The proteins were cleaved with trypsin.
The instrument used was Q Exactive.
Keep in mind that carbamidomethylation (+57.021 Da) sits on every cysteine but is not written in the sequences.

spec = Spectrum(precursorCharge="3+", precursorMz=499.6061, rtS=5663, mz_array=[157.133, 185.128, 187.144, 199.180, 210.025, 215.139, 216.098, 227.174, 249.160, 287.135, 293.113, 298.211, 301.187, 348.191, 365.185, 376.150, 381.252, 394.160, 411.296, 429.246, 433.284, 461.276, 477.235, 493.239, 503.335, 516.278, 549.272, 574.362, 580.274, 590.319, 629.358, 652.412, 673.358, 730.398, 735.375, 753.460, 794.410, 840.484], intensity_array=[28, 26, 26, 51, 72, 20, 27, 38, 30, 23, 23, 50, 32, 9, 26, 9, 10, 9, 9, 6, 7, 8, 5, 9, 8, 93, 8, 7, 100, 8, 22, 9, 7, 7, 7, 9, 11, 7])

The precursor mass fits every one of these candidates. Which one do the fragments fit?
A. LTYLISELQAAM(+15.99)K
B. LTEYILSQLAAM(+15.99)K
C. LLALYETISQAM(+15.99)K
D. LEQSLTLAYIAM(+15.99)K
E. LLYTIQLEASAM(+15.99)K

LLALYETISQAM(+15.99)K, listed as C.

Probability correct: 99%
Peak identities:
  365.185 y3
  493.239 y4
  580.274 y5
  794.410 y7
  227.174 b2
  298.211 b3
  411.296 b4
  574.362 b5
  301.187 y3-64
  429.246 y4-64
  516.278 y5-64
  629.358 y6-64
  199.180 a2
  287.135 internal-SQA
  348.191 internal-ALY
  376.150 internal-YET-18
  394.160 internal-YET
  461.276 internal-LALY
  477.235 internal-ALYE